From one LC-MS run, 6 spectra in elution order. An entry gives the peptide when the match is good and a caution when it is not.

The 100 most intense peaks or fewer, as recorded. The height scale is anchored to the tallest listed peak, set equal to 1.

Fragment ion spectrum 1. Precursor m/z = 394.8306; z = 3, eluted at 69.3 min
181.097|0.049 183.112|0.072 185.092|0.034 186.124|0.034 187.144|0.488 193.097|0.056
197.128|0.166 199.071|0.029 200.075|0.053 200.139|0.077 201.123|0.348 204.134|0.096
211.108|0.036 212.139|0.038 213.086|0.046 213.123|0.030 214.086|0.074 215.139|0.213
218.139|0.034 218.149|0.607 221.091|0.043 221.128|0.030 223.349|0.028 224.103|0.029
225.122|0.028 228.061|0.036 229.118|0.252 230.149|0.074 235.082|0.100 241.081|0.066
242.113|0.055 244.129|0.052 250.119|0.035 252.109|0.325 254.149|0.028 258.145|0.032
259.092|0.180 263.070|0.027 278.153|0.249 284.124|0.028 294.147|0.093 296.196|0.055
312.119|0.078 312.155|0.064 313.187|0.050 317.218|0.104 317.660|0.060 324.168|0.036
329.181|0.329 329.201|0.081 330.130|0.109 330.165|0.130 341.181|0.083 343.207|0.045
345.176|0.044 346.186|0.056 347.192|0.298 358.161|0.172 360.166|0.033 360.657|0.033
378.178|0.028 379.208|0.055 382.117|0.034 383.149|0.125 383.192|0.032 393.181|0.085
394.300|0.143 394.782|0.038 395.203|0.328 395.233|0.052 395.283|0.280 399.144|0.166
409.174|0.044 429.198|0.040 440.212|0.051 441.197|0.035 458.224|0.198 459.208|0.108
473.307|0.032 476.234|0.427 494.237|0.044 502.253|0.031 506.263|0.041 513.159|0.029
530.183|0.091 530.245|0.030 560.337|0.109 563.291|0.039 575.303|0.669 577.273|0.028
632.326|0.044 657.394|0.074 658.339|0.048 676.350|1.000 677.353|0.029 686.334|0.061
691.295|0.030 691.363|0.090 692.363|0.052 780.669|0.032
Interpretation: NHM(+15.99)MM(+15.99)IDMK, 0.85
What each peak is: 252.109: b2 | 278.153: y2 | 399.144: b3 | 235.082: b2-NH3 | 530.183: b4 | 393.181: y3 | 200.075: b3(2+) | 506.263: y4 | 382.117: b3-NH3 | 513.159: b4-NH3

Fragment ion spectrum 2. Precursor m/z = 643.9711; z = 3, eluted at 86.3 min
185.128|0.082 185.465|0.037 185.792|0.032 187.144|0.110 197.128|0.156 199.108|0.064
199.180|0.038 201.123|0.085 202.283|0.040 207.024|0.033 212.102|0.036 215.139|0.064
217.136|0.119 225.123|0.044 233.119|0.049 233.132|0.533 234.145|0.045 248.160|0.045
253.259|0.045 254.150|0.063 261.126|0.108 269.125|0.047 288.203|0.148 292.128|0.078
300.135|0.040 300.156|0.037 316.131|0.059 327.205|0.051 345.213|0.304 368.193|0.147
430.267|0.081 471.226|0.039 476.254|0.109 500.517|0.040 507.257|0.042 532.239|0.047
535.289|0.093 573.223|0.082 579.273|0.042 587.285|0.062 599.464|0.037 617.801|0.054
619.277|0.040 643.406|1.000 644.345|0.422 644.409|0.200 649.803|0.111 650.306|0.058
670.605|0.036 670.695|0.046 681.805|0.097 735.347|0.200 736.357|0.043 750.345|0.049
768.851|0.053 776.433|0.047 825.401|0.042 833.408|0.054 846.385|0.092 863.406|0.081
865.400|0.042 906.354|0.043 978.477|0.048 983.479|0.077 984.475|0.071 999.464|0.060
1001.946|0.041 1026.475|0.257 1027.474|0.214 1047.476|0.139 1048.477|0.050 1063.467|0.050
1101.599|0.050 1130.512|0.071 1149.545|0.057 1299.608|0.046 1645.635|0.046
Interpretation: VTPVGNPAMPM(+15.99)HM(+15.99)PFGSK, 0.55; alternatively VTPVGNPAM(+15.99)PMHM(+15.99)PFGSK, 0.20; alternatively VTPVGNPAM(+15.99)PM(+15.99)HMPFGSK, 0.15
Positional isomers that this scan does not fully resolve.
What each peak is under the best match: 649.803: y12-CH4SO(2+) | 681.805: y12(2+) | 535.289: y5 | 201.123: b2 | 1130.512: y10-CH4SO | 650.306: y12-CH4SO(2+) M+1 | 1063.467: y9 | 532.239: y9(2+) | 234.145: y2 | 865.400: y16(2+)
Likely co-fragmented peptide: M(+15.99)IYQMQMPTK [z=2] - 248.160: y2 | 261.126: b2 | 345.213: y3 | 476.254: y4 | 863.406: y7 | 1026.475: y8

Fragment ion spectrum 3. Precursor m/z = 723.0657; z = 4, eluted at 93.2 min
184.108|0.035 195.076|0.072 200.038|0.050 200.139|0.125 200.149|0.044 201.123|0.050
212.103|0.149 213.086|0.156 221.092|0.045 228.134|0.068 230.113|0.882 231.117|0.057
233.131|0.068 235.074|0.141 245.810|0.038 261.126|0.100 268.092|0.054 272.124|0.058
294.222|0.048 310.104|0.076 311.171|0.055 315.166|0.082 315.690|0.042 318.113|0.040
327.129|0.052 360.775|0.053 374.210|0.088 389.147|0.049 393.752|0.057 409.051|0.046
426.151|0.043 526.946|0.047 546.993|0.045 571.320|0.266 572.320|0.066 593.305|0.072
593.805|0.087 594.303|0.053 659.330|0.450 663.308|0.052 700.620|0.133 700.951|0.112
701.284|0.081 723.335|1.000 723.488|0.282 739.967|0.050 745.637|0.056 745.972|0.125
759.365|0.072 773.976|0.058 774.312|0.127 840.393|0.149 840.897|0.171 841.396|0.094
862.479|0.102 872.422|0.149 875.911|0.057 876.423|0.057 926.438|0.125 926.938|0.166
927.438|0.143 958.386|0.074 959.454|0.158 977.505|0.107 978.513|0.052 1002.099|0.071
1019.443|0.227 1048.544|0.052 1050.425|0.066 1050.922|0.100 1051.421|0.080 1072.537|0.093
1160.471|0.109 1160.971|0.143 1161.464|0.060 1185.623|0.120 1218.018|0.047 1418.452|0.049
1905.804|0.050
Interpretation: AKENDEM(+15.99)SGLDHSMHSEQGYGLINPN, 0.35; alternatively AKENDEMSGLDHSM(+15.99)HSEQGYGLINPN, 0.25
Positional isomers that this scan does not fully resolve.
What each peak is under the best match: 230.113: y2 | 213.086: y2-NH3 | 212.103: y2-H2O | 1160.971: b21(2+) M+1 | 700.620: b19(3+) | 774.312: b21(3+) M+1 | 200.139: b2 | 700.951: b19(3+) M+1 | 1160.471: b21(2+) | 1050.922: b19(2+) M+1 | 701.284: b19(3+) M+2 | 1051.421: b19(2+) M+2 | 1050.425: b19(2+) | 1161.464: b21(2+) M+2 | 773.976: b21(3+) | 231.117: y2 M+1 | 311.171: b3-H2O | 327.129: y3-NH3

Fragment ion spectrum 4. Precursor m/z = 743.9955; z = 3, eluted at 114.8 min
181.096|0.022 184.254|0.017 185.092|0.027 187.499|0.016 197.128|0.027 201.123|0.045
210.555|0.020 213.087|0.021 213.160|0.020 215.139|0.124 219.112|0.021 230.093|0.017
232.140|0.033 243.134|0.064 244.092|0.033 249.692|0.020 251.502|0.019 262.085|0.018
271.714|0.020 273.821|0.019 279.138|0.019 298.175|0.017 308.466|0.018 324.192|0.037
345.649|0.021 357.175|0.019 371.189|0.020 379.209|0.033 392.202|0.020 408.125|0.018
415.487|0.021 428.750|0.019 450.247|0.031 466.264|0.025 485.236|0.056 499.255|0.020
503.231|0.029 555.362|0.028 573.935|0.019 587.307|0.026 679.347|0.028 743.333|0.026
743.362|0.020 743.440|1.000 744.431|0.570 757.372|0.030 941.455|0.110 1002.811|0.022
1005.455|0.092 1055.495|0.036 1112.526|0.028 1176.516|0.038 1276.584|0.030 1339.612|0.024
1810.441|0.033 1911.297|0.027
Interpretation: ELVAAMEM(+15.99)YGNPSSM(+15.99)HAFGR, 0.45; alternatively ELVAAM(+15.99)EMYGNPSSM(+15.99)HAFGR, 0.40
Positional isomers that this scan does not fully resolve.
What each peak is under the best match: 215.139: a2 | 941.455: y9-CH4SO | 1005.455: y9 | 243.134: b2 | 1176.516: y11 | 324.192: b3-H2O | 1055.495: y10-CH4SO | 232.140: y2 | 379.209: y3 | 450.247: y4 | 757.372: y7-CH4SO | 503.231: y9(2+) | 1112.526: y11-CH4SO | 587.307: y5 | 466.264: b5-H2O | 408.125: int(MEM(+15.99))

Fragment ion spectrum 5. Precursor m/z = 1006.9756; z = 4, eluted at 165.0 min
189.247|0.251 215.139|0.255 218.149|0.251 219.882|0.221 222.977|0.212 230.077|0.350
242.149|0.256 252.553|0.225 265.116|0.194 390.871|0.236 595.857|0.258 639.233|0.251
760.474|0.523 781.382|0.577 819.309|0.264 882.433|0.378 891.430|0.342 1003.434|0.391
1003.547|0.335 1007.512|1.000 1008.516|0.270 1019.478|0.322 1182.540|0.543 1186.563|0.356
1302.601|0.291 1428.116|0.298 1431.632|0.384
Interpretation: M(+15.99)LDVNFHEAITQIDAPGAEPDTIVEEYQTGYTLGDR, 0.60
What each peak is: 781.382: y7 | 1182.540: b22-H2O(2+) | 1431.632: y12 | 882.433: y8 | 1186.563: b10 | 1302.601: y11

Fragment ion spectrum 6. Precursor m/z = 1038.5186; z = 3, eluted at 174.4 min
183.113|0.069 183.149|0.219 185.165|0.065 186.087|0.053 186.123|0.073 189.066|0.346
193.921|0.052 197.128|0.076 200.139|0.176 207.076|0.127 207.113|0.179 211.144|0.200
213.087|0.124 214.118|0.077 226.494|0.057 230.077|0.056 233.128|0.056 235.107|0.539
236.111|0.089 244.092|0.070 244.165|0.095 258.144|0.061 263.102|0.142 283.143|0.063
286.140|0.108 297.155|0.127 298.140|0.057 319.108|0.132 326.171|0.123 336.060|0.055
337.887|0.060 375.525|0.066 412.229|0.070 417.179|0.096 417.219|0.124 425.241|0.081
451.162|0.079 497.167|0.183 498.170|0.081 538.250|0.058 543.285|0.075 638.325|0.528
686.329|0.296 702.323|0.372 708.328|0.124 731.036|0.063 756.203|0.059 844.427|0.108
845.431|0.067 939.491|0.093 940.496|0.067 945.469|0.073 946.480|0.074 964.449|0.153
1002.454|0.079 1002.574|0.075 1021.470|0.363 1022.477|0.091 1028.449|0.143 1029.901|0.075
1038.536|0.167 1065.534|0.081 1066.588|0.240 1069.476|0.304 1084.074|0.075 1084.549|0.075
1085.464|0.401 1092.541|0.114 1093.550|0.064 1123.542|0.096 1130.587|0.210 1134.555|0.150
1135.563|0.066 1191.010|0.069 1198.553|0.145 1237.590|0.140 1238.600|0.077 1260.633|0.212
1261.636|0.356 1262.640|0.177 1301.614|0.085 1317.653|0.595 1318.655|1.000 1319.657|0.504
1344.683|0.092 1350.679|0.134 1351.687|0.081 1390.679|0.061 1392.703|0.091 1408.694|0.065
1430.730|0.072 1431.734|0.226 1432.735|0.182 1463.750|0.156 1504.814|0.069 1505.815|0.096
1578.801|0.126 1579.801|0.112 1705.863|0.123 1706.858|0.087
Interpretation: GDIMLIDDHINLLGANPLIGPNDPEM(+15.99)GPR, 0.90
What each peak is: 638.325: y6-CH4SO | 1085.464: y10 | 702.323: y6 | 1021.470: y10-CH4SO | 1463.750: b13 | 964.449: y9-CH4SO | 1134.555: y11-CH4SO | 1198.553: y11 | 1028.449: y9 | 1237.590: b11 | 1350.679: b12 | 1705.863: b16 | 286.140: b3 | 844.427: b16-H2O(2+) | 1123.542: b10 | 417.179: b4 | 1344.683: y13-CH4SO | 1022.477: y10-CH4SO M+1 | 1706.858: b16 M+1 | 1351.687: b12 M+1 | 1238.600: b11 M+1 | 412.229: y4-CH4SO | 1135.563: y11-CH4SO M+1 | 1408.694: y13 | 258.144: a3 | 1390.679: y13-H2O

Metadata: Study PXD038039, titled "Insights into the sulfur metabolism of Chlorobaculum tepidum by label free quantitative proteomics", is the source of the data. The sample originates from Chlorobaculum tepidum TLS. The sample: material: whole cell lysate; time: 20 hours post incubation. Peptides were generated by digestion with trypsin. How were the ions fragmented? By HCD.